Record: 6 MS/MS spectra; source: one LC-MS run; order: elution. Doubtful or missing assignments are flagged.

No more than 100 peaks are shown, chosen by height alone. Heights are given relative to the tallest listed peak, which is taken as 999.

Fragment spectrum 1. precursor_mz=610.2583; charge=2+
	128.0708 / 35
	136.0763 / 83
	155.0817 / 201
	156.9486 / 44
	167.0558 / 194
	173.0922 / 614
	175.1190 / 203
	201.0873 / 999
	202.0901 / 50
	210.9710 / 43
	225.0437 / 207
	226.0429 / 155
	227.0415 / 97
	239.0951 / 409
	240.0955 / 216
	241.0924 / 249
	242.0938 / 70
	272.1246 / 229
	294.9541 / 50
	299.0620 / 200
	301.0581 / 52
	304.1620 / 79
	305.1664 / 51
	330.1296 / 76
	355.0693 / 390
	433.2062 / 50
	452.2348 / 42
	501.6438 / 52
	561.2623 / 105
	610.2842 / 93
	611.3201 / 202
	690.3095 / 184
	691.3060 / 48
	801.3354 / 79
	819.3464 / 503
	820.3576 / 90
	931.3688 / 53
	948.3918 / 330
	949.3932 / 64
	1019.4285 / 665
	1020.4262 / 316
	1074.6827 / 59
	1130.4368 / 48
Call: AQ[+0.9840]AEQ[+0.9840]EEQER (very strong)
Precursor mass error: +1.6 ppm; Share of listed intensity explained: 57%; Protein match: MAP7 domain-containing protein 1 (MAP7D1, Q3KQU3); Protein positions: 662-671; Precursor neutral mass: 1218.502 Da
Interpreted peaks: 175.1190 [y1 +R]; 304.1620 [y2 +E]; 561.2623 [y4 +EQ]; 690.3095 [y5 +E]; 819.3464 [y6 +Q[+0.9840]]; 948.3918 [y7 +E]; 1019.4285 [y8 +A]; 201.0873 [b2 +AQ[+0.9840]]; 272.1246 [b3 +A]; 801.3354 [y6-H2O]; 931.3688 [y7-NH3]; 173.0922 [a2]; 330.1296 [Q[+0.9840]AE internal]; 202.0901 [b2 isotope]; 949.3932 [y7 isotope]; 1020.4262 [y8 isotope]

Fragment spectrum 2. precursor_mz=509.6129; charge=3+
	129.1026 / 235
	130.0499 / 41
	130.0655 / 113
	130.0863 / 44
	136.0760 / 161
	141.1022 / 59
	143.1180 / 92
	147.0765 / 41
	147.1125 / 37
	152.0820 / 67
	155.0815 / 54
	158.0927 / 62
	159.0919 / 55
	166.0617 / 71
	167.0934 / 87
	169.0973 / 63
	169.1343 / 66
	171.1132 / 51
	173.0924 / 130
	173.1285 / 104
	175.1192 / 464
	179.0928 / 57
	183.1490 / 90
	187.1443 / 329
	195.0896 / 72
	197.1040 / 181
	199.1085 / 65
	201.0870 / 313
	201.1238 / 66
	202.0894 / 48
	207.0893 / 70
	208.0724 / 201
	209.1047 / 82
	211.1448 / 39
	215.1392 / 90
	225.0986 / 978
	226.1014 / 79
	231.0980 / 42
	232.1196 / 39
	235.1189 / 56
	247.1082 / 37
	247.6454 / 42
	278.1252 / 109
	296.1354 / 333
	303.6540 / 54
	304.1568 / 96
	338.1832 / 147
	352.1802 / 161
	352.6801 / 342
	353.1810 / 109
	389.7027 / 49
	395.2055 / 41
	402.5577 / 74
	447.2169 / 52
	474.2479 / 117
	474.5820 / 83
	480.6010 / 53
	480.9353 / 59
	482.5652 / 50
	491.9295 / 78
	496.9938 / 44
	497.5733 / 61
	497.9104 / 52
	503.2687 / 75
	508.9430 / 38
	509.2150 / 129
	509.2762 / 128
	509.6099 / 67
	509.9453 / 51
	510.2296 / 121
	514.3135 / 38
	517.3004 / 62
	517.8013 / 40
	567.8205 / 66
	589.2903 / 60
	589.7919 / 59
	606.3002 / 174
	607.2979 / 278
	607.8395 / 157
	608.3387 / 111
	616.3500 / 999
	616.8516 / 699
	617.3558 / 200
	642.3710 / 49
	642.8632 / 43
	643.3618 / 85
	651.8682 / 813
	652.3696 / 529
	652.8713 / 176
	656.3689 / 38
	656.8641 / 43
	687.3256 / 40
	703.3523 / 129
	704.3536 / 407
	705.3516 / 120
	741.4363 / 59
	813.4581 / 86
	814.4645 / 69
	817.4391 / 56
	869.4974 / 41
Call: SHAPTFQVQSIRR (strong)
Precursor mass error: +3.6 ppm; Share of listed intensity explained: 53%; Protein match: Beta-crystallin A4 (CRYBA4, P53673); Protein positions: 181-193; Precursor neutral mass: 1525.817 Da
Interpreted peaks: 175.1192 [y1 +R]; 517.3004 [y8++]; 567.8205 [y9++ +T]; 616.3500 [y10++ +P]; 651.8682 [y11++ +A]; 480.6010 [y12+++ +H]; 225.0986 [b2 +SH]; 296.1354 [b3 +A]; 158.0927 [y1-NH3]; 514.3135 [y4-NH3]; 642.3710 [y5-NH3]; 741.4363 [y6-NH3]; 869.4974 [y7-NH3]; 607.8395 [y10-NH3++]; 642.8632 [y11-H2O++]; 643.3618 [y11-NH3++]; 207.0893 [b2-H2O]; 278.1252 [b3-H2O]; 197.1040 [a2]; 509.6099 [prec+++]; 141.1022 [AP-CO internal]; 169.0973 [AP internal]; 171.1132 [PT-CO internal]; 173.1285 [SI-CO internal]; 199.1085 [PT internal]; 201.1238 [SI internal]; 209.1047 [HA internal]; 226.1014 [b2 isotope]; 480.9353 [y12+++ isotope]; 509.9453 [prec+++ isotope]; 517.8013 [y8++ isotope]; 608.3387 [y10-NH3++ isotope]; 616.8516 [y10++ isotope]; 617.3558 [y10++ 2nd isotope]; 652.3696 [y11++ isotope]; 652.8713 [y11++ 2nd isotope]

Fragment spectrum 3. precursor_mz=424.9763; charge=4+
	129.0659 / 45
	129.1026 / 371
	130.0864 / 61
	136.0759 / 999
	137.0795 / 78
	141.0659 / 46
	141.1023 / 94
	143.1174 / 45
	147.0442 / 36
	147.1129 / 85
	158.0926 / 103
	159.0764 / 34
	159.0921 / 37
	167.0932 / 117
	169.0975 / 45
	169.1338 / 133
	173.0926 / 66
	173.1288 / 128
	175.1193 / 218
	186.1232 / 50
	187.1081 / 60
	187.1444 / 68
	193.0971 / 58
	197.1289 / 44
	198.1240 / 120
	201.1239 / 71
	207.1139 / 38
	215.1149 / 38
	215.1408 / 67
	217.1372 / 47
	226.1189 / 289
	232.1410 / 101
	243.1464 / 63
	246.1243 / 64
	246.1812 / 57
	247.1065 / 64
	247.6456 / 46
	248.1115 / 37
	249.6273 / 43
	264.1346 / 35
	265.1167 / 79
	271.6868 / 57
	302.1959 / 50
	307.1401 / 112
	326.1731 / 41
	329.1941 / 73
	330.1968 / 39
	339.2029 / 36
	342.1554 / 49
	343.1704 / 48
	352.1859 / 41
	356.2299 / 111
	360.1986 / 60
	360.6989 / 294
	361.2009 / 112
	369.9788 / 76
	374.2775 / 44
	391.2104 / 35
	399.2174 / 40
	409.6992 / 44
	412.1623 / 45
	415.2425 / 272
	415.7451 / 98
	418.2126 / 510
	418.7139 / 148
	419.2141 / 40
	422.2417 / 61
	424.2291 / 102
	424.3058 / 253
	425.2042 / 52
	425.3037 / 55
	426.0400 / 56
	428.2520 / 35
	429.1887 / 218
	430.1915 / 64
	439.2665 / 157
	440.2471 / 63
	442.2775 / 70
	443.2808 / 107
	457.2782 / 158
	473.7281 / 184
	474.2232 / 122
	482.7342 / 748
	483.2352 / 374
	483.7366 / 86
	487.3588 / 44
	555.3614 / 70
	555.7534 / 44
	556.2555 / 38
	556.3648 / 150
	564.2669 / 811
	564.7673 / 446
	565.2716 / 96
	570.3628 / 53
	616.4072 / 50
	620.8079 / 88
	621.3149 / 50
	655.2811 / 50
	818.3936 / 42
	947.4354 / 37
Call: [+57.0215]-GKITLYEDRGFQGR (weak); or GK[+57.0215]ITLYEDRGFQGR (very weak)
The peaks do not settle the modification site.
Precursor neutral mass: 1695.876 Da
Interpreted peaks, assuming the first: 175.1193 [y1 +R]; 232.1410 [y2 +G]; 360.1986 [y3 +Q]; 360.6989 [y6++ +RGF]; 418.2126 [y7++ +D]; 482.7342 [y8++ +E]; 564.2669 [y9++ +Y]; 620.8079 [y10++ +L]; 243.1464 [b2 +[+57.0215]-GK]; 356.2299 [b3 +I]; 457.2782 [b4 +T]; 570.3628 [b5 +L]; 158.0926 [y1-NH3]; 215.1149 [y2-NH3]; 343.1704 [y3-NH3]; 352.1859 [y6-NH3++]; 818.3936 [y7-NH3]; 409.6992 [y7-NH3++]; 947.4354 [y8-NH3]; 473.7281 [y8-H2O++]; 474.2232 [y8-NH3++]; 555.7534 [y9-NH3++]; 226.1189 [b2-NH3]; 339.2029 [b3-NH3]; 439.2665 [b4-H2O]; 440.2471 [b4-NH3]; 187.1444 [IT-CO internal]; 197.1289 [IT-H2O internal]; 215.1408 [IT internal]; 361.2009 [RGF internal]; 136.0759 [immonium Y]; 137.0795 [immonium Y isotope]; 418.7139 [y7++ isotope]; 419.2141 [y7++ 2nd isotope]; 483.2352 [y8++ isotope]; 483.7366 [y8++ 2nd isotope]; 556.2555 [y9-NH3++ isotope]; 564.7673 [y9++ isotope]; 565.2716 [y9++ 2nd isotope]; 621.3149 [y10++ isotope]

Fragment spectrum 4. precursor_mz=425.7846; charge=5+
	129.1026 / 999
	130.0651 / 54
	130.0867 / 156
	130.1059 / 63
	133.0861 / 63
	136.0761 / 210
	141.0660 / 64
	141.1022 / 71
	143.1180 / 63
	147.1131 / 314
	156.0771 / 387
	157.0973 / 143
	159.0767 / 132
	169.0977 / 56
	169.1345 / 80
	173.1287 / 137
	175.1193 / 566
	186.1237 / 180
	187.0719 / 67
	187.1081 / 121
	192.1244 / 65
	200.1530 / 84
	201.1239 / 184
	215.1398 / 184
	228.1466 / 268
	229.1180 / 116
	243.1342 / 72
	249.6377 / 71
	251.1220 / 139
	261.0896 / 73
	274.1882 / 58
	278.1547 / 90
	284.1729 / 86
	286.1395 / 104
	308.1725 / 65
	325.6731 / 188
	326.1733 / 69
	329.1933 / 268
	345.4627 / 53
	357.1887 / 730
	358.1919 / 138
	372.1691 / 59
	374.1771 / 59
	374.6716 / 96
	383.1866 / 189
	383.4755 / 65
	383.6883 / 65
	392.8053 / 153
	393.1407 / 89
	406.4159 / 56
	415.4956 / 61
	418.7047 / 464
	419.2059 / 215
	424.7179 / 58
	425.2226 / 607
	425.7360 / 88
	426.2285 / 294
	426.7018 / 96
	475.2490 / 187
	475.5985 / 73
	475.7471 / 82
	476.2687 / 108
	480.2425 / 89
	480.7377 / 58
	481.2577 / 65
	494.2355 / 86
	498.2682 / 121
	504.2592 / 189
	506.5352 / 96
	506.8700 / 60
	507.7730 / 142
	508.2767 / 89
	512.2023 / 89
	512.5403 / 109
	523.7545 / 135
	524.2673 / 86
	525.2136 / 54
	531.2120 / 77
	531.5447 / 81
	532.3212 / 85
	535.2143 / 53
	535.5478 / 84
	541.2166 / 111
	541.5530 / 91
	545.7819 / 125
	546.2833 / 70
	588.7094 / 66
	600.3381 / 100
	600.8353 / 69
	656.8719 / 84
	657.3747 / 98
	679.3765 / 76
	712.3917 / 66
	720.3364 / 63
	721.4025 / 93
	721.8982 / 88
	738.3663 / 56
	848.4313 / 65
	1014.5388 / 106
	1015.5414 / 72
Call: RAEFSGEC[+57.0215]SNLADRGFDR with a calcium ion in place of two protons (+37.947 Da) (unlocalised) (strong)
Protein match: Beta-crystallin B1 (CRYBB1, P53674); Protein positions: 73-90; Precursor neutral mass: 2123.887 Da
Interpreted peaks: 175.1193 [y1 +R]; 494.2355 [y4 +GFD]; 325.6731 [y5++ +R]; 383.1866 [y6++ +D]; 418.7047 [y7++ +A]; 475.2490 [y8++ +L]; 512.2023 [y13+++]; 541.2166 [y14+++ +S]; 228.1466 [b2 +RA]; 357.1887 [b3 +E]; 504.2592 [b4 +F]; 588.7094 [b10++]; 419.2059 [y3-H2O]; 374.1771 [y6-H2O++]; 374.6716 [y6-NH3++]; 523.7545 [y9-NH3++]; 200.1530 [a2]; 329.1933 [a3]; 326.1733 [y5++ isotope]; 358.1919 [b3 isotope]; 383.6883 [y6++ isotope]; 475.7471 [y8++ isotope]; 512.5403 [y13+++ isotope]; 541.5530 [y14+++ isotope]

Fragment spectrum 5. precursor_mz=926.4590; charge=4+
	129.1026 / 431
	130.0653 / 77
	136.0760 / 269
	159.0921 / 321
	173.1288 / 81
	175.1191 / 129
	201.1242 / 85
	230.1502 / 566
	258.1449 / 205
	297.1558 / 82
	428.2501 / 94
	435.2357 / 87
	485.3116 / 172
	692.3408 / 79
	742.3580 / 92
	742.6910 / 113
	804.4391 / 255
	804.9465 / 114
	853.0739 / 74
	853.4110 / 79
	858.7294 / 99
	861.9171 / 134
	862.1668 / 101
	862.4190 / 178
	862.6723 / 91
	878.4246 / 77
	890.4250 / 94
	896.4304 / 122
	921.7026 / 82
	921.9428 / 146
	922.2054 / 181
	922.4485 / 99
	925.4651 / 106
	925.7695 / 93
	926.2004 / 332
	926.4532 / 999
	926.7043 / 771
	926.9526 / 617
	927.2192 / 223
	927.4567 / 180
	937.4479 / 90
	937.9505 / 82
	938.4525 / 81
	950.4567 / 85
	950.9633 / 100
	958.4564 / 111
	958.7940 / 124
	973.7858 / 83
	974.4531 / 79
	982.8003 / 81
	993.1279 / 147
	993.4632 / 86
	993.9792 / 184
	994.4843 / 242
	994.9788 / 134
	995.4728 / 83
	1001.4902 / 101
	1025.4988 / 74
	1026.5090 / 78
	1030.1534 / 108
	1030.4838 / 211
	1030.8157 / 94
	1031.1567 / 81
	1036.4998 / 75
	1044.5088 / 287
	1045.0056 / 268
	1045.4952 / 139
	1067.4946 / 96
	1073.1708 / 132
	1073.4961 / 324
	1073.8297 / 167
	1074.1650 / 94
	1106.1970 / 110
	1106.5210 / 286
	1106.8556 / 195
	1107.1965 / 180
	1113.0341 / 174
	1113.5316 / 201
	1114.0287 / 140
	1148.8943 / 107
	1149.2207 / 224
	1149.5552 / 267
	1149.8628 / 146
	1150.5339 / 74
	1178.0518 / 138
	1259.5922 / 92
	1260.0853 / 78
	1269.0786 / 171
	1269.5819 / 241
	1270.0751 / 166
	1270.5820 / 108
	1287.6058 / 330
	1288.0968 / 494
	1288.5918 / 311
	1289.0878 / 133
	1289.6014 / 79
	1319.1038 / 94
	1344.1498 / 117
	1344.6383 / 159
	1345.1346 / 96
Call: AGSVLVQAGPWVGYEQAN[+0.9840]C[+57.0215]KGEQFVFEKGEYPR at M+1 (strong)
Share of listed intensity explained: 31%; Protein match: Beta-crystallin B2 (CRYBB2, P43320); Protein positions: 49-81; Precursor neutral mass: 3701.807 Da (M+1 peak)
Interpreted peaks: 175.1191 [y1 +R]; 435.2357 [y3 +YP]; 878.4246 [y7]; 1025.4988 [y8 +F]; 937.4479 [y15++]; 1269.0786 [y21++]; 973.7858 [y24+++ +PWV]; 428.2501 [b5]; 1150.5339 [y19-NH3++]; 297.1558 [b4-H2O]; 921.7026 [prec-H2O++++]; 921.9428 [prec-NH3++++]; 926.2004 [prec++++]; 136.0760 [immonium Y]; 159.0921 [immonium W]; 926.4532 [prec++++ isotope]; 926.7043 [prec++++ 2nd isotope]; 926.9526 [prec++++ 3rd isotope]; 937.9505 [y15++ isotope]; 938.4525 [y15++ 2nd isotope]; 1026.5090 [y8 isotope]; 1269.5819 [y21++ isotope]; 1270.0751 [y21++ 2nd isotope]; 1270.5820 [y21++ 3rd isotope]

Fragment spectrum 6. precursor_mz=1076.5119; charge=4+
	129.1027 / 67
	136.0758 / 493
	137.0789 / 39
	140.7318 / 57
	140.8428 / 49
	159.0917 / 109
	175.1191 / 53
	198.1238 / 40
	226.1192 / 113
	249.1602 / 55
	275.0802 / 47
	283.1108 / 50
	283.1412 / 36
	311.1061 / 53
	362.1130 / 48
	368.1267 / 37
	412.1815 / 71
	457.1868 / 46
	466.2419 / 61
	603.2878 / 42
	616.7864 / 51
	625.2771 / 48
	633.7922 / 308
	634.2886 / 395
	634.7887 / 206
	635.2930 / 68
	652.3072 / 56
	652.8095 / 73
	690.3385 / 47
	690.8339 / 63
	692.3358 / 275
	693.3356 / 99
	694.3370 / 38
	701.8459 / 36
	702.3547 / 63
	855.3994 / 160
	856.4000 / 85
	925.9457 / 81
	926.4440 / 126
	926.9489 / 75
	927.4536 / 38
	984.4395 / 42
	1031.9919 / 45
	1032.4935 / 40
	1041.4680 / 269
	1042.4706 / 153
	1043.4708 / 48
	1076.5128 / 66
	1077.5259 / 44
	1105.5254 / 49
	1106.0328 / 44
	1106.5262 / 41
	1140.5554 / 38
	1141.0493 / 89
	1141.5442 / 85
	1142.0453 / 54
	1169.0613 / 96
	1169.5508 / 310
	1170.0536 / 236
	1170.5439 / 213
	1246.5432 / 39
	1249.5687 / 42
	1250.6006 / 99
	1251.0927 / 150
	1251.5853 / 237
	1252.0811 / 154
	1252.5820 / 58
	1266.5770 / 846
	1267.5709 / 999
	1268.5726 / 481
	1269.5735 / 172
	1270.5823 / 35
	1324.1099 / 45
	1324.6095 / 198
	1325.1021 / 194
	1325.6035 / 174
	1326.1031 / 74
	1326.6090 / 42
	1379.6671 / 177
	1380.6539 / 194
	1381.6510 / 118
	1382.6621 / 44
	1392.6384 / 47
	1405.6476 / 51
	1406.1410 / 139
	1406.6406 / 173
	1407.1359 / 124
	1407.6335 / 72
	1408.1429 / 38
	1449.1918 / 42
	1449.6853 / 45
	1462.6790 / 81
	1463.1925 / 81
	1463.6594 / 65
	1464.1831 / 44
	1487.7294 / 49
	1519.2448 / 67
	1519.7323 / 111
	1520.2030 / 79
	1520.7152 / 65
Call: C[+57.0215]NSIKVEGGTWAVYERPN[+0.9840]FAGYM[+15.9949]YILPQGEYPEYQR (strong)
Precursor mass error: +8.3 ppm; Share of listed intensity explained: 78%; Protein match: Gamma-crystallin S (CRYGS, P22914); Protein positions: 37-72; Precursor neutral mass: 4302.018 Da
Interpreted peaks: 175.1191 [y1 +R]; 466.2419 [y3 +YQ]; 692.3358 [y5 +PE]; 855.3994 [y6 +Y]; 984.4395 [y7 +E]; 1041.4680 [y8 +G]; 1266.5770 [y10 +PQ]; 633.7922 [y10++]; 1379.6671 [y11 +L]; 690.3385 [y11++]; 275.0802 [b2 +C[+57.0215]N]; 362.1130 [b3 +S]; 603.2878 [b5 +IK]; 702.3547 [b6 +V]; 616.7864 [b11++]; 652.3072 [b12++ +A]; 701.8459 [b13++ +V]; 925.9457 [b16++ +YER]; 1031.9919 [b18++ +PN[+0.9840]]; 1105.5254 [b19++ +F]; 1141.0493 [b20++ +A]; 1169.5508 [b21++ +G]; 1324.6095 [b23++ +YM[+15.9949]]; 1406.1410 [b24++ +Y]; 1462.6790 [b25++ +I]; 1249.5687 [y10-NH3]; 625.2771 [y10-NH3++]; 457.1868 [b4-H2O]; 198.1238 [PQ-CO internal]; 226.1192 [PQ internal]; 283.1108 [YM[+15.9949]-CO internal]; 283.1412 [PQG internal]; 311.1061 [YM[+15.9949] internal]; 368.1267 [GYM[+15.9949] internal]; 412.1815 [PQGE internal]; 136.0758 [immonium Y]; 159.0917 [immonium W]; 137.0789 [immonium Y isotope]; 634.2886 [y10++ isotope]; 634.7887 [y10++ 2nd isotope]; 635.2930 [y10++ 3rd isotope]; 652.8095 [b12++ isotope]; 690.8339 [y11++ isotope]; 693.3356 [y5 isotope]; 694.3370 [y5 2nd isotope]; 856.4000 [y6 isotope]; 926.4440 [b16++ isotope]; 926.9489 [b16++ 2nd isotope]; 927.4536 [b16++ 3rd isotope]; 1032.4935 [b18++ isotope]; 1042.4706 [y8 isotope]; 1043.4708 [y8 2nd isotope]; 1106.0328 [b19++ isotope]; 1106.5262 [b19++ 2nd isotope]; 1141.5442 [b20++ isotope]; 1142.0453 [b20++ 2nd isotope]; 1170.0536 [b21++ isotope]; 1267.5709 [y10 isotope]; 1268.5726 [y10 2nd isotope]; 1269.5735 [y10 3rd isotope]; 1325.1021 [b23++ isotope]; 1325.6035 [b23++ 2nd isotope]; 1326.1031 [b23++ 3rd isotope]; 1406.6406 [b24++ isotope]; 1407.1359 [b24++ 2nd isotope]; 1407.6335 [b24++ 3rd isotope]; 1463.1925 [b25++ isotope]

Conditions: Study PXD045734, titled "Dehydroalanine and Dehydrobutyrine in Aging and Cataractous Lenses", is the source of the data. In terms of species, the sample is from Homo sapiens. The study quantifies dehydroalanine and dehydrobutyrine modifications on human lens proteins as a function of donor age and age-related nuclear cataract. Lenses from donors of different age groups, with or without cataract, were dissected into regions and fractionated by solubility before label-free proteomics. Lens regions homogenized and split into water-soluble, urea-soluble and urea-insoluble fractions; reduced, alkylated, trypsin-digested, STAGE-tip cleaned; nanoLC C18 90-min gradient, Q Exactive Plus, data-dependent HCD MS/MS. The sample: material: lens fiber cells; extract: urea-insoluble fraction; lens region: outer nucleus. Digestion was done with trypsin. The experiment used HCD for fragmentation.